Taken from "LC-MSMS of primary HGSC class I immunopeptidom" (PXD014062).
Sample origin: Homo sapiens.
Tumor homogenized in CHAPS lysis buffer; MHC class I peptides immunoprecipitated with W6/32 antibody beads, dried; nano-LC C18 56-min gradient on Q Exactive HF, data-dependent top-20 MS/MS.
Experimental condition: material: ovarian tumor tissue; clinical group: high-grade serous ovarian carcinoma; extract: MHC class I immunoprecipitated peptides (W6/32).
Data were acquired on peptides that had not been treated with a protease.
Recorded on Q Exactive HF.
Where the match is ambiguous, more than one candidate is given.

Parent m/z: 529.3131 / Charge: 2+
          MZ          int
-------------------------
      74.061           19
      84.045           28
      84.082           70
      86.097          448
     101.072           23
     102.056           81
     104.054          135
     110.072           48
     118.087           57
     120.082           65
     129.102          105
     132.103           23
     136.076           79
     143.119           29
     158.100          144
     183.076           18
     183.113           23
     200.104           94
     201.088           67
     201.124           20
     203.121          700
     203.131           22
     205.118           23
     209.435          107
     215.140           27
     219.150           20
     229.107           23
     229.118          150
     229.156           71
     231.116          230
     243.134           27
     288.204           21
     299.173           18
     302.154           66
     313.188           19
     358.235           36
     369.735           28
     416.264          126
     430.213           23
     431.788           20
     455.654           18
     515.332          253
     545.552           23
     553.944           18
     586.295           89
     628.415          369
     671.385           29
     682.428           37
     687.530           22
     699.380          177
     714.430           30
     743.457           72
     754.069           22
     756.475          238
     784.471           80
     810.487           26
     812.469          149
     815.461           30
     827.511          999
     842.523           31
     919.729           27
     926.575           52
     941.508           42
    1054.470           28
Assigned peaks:
132.103,y1
288.204,y2
416.264,y3
515.332,y4
628.415,y5
756.475,y6
827.511,y7
926.575,y8
231.116,b2
302.154,b3
430.213,b4
810.487,y7-NH3
203.121,a2
200.104,int(AQ)
299.173,int(VAQ)
313.188,int(AQL)
84.045,imm(Q-NH3)
86.097,imm(L/I)
101.072,imm(Q)
104.054,imm(M)
Proposed sequence: MVAQLVQRL
Confidence: 99%
Molecular formula: C46H84N14O12S; Precursor mass error: +0.2 ppm; Neutral mass: 1056.612 Da; Residues the ladder does not order: none